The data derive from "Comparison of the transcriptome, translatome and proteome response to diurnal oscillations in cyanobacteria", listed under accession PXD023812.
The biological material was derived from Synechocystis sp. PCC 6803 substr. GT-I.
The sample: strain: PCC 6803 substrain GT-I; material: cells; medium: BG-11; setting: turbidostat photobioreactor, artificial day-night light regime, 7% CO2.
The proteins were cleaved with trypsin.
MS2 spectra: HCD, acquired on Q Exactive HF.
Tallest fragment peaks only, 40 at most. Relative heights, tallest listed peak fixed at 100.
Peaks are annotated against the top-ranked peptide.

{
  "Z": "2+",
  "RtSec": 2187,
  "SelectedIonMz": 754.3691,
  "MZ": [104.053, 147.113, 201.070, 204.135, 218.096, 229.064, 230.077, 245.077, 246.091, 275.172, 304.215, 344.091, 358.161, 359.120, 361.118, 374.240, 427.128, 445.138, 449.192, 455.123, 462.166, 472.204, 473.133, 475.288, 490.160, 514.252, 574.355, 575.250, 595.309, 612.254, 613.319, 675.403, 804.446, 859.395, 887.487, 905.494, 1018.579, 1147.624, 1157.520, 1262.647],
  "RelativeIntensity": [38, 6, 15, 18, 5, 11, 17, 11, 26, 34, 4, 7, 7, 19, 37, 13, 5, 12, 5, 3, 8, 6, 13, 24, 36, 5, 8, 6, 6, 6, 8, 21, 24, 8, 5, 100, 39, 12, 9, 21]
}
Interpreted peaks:
y1 +K 147.113
y2 +G 204.135
y3 +A 275.172
y4 +V 374.240
y5 +T 475.288
y6 +V 574.355
y7 +T 675.403
y8 +E 804.446
y9 +T 905.494
y10 +I 1018.579
y11 +E 1147.624
y12 +D 1262.647
b2 +MN 246.091
b3 +D 361.118
b4 +E 490.160
y9-H2O 887.487
b2-NH3 229.064
b3-NH3 344.091
b4-NH3 473.133
a2 218.096
a4 462.166
int ND 230.077
int DE 245.077
int DEI 358.161
int NDE 359.120
int NDEI 472.204
immonium M 104.053
Match: MNDEITETVTVAGK (prob. 0.99)
Modified residues: none
Formula: C62H106N16O25S
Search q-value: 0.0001
Protein: Diaminopimelate decarboxylase (lysA, Q55484)
Protein's organism: Synechocystis sp.
Measured neutral mass: 1506.724 Da